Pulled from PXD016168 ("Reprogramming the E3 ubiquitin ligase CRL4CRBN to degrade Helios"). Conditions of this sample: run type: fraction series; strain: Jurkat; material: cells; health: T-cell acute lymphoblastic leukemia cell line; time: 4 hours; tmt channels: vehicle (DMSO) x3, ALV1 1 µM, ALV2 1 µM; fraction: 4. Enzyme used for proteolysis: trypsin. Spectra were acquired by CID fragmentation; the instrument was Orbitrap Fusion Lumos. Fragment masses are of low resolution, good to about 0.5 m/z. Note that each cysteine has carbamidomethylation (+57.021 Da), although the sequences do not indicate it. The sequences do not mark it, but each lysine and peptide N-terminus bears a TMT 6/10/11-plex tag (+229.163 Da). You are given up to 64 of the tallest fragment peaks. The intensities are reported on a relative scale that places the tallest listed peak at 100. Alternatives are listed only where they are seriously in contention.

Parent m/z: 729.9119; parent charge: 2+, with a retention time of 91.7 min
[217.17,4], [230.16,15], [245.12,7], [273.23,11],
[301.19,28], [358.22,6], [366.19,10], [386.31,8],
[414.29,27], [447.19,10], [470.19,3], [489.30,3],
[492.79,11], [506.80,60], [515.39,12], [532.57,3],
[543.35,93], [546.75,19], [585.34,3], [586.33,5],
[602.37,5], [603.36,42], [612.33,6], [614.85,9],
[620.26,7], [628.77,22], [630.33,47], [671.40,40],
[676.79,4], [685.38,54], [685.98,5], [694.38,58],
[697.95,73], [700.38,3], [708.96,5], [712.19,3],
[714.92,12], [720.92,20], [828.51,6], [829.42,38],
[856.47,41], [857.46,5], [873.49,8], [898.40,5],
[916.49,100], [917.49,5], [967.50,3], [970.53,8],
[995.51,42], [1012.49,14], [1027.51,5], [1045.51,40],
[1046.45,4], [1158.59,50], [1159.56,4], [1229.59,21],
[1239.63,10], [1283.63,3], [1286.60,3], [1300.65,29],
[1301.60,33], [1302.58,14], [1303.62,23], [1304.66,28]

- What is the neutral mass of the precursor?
  1457.809 Da, which is the difference m/z − 1.00728 multiplied by 2.

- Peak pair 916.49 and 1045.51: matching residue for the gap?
  The gap comes to 129.02. The residue that fits is glutamate (E), residue mass 129.04.

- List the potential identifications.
  ALESPERPFLA
Chance of being right: 0.99

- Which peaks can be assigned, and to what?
  916.49 [y8] | 543.35 [b3] | 506.80 [b7++] | 685.38 [b10++] | 1158.59 [y10] | 630.33 [b4] | 995.51 [b7-NH3] | 603.36 [y5] | 856.47 [b6] | 1045.51 [y9] | 829.42 [y7] | 301.19 [b1] | 414.29 [b2] | 628.77 [b9++] | 720.92 [p-H2O++] | 1012.49 [b7] | 515.39 [a3] | 273.23 [a1] | 1239.63 [b9-NH3] | 447.19 [y4] | 386.31 [a2] | 612.33 [b4-H2O] | 828.51 [a6] | 917.49 [y8 M+1] | 586.33 [y5-NH3] | 1027.51 [y9-H2O] | 898.40 [y8-H2O] | 602.37 [a4] | 857.46 [b6 M+1] | 1046.45 [y9 M+1] | 1159.56 [y10 M+1] | 585.34 [y5-H2O]

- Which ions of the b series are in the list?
  b1, b2, b3, b4, b6, b7, b9 and b10.